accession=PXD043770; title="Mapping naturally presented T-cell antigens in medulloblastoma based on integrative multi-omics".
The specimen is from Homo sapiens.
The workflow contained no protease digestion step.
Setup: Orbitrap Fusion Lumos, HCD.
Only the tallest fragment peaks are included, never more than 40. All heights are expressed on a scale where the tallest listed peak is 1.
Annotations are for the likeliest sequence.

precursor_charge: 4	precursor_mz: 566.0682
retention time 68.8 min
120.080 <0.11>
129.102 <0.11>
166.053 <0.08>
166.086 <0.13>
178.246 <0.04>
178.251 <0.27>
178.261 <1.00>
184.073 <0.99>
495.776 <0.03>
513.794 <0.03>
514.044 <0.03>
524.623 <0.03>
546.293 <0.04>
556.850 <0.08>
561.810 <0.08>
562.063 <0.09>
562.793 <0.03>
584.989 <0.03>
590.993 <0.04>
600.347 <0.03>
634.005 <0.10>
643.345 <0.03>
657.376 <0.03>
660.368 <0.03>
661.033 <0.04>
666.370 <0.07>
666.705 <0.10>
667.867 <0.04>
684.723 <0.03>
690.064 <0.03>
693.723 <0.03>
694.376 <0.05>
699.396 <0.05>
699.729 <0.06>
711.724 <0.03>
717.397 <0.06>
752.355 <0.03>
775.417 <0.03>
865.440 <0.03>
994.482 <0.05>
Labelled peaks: {"y1+ +F": 166.086, "y6+": 752.355, "y7+ +L": 865.440, "y8+ +E": 994.482, "y11++ +LVK": 667.867, "y19+++": 711.724, "b6+": 600.347, "b18+++": 666.370, "b19+++ +V": 699.396, "precursor-NH3++++": 561.810, "imm. F": 120.080, "precursor-NH3++++ iso1": 562.063, "b18+++ iso1": 666.705, "b19+++ iso1": 699.729}
Shortlist: {"KGTQGKIVDLVKELDRDTVF": 0.90}
Mods: none; Calculated mass: 2260.2427 Da; Share of listed intensity explained: 22%; Precursor neutral mass: 2260.244 Da